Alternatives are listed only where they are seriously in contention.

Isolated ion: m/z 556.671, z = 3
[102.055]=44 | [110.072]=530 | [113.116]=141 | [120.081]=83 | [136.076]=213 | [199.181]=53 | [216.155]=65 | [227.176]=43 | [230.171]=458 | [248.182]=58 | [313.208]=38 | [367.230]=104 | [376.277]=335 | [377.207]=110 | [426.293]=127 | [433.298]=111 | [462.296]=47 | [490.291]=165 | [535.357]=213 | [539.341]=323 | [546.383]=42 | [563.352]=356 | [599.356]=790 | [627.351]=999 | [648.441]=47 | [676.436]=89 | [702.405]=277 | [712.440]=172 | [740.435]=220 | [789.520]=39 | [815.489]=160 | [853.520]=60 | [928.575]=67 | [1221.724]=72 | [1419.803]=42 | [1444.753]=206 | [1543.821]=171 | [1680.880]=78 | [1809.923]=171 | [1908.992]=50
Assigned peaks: 376.277 y1+, 539.341 y2+, 702.405 y3+, 815.489 y4+, 928.575 y5+, 377.207 b1+, 490.291 b2+, 627.351 b3+, 740.435 b4+, 853.520 b5+, 426.293 b2-CH4SO+, 563.352 b3-CH4SO+, 676.436 b4-CH4SO+, 789.520 b5-CH4SO+, 462.296 a2+, 599.356 a3+, 712.440 a4+, 199.181 internal IL-CO, 227.176 internal IL, 110.072 immonium H, 136.076 immonium Y, 230.171 tag ion
Ranking:
  (tmt)-M(ox)IHILLYYK(tmt) 99%
Modified residues: a TMT 6/10/11-plex tag on the N-terminus, oxidation on M1 and a TMT 6/10/11-plex tag on K9 | Elemental formula: C75[13C]8H132N14[15N]2O17S | Bonds covered: 8 of 8 | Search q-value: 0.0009 | Protein: 26S proteasome non-ATPase regulatory subunit 10 (PSMD10, O75832) | Location: 154-162 | Neutral mass: 1666.991 Da | Order not fixed by the main ion series: none

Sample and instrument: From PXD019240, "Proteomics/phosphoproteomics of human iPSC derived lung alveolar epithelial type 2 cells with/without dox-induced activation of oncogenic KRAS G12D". Organism: Homo sapiens. Recorded for this sample: strain: iPSC line with NKX2-1 GFP and SFTPC tdTomato reporters; material: iPSC-derived alveolar epithelial type 2 cells; genotype: doxycycline-inducible KRAS G12D in AAVS1; extract: whole proteome; tmt mix: doxycycline vs vehicle. Digestion enzyme: trypsin. Mass spectrometer: Q Exactive HF-X. Fragments with a clear isotope pattern were recalculated as singly charged ions.